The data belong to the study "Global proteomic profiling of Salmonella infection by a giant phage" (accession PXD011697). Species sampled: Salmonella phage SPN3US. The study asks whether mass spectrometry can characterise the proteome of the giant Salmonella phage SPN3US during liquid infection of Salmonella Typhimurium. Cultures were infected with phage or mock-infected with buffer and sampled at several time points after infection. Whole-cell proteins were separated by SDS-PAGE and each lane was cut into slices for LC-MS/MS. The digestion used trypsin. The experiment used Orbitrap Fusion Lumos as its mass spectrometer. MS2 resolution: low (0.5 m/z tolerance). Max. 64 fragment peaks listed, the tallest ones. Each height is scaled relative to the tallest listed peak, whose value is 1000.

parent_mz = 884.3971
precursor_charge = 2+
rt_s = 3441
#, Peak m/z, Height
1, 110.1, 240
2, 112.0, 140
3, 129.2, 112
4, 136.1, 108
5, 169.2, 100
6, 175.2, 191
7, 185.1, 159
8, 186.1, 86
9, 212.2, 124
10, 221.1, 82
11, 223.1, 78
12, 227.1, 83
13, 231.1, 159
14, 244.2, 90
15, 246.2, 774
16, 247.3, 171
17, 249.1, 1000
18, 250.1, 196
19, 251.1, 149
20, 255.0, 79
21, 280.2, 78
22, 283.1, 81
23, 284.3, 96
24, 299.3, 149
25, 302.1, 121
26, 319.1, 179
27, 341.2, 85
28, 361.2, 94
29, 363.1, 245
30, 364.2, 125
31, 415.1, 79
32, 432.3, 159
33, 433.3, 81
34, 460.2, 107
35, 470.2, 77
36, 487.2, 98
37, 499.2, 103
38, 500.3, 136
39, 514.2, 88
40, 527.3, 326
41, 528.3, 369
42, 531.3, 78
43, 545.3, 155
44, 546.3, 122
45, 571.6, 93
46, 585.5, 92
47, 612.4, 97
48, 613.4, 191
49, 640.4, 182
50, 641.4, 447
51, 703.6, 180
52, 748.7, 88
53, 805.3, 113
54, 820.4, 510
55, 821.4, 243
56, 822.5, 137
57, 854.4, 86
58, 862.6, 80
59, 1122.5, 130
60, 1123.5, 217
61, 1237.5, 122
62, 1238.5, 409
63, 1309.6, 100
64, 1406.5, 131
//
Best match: M[Oxidation]TNPAN[Deamidated]GEDYIIADAR - 0.90
PTMs: oxidation on M1 and deamidation on N6 | Elemental formula: C73H114N20O29S | Monoisotopic mass: 1766.7781 Da | Intensity explained: 44% | Backbone bonds with an ion: 10 of 15 | Source protein: Tail-associated protein (SPN3US_0124, G5DEL7) | Protein positions: 509-524 | Protein's organism: Salmonella phage | Measured neutral mass: 1766.780 Da | Residues the ladder does not order: M1-T2, G7-I11
Assignments: y(1)+ (175.2) | y(2)+ (246.2) | y(3)+ (361.2) | y(4)+ (432.3) | y(5)+ (545.3) | y(10)+ (1122.5) | y(11)+ (1237.5) | b(2)+ (249.1) | b(3)+ (363.1) | b(4)+ (460.2) | b(5)+ (531.3) | y(4)-NH3+ (415.1) | y(5)-H2O+ (527.3) | y(5)-NH3+ (528.3) | y(6)-H2O+ (640.4) | y(6)-NH3+ (641.4) | b(2)-H2O+ (231.1) | b(5)-NH3+ (514.2) | a(2)+ (221.1) | imm. Y (136.1)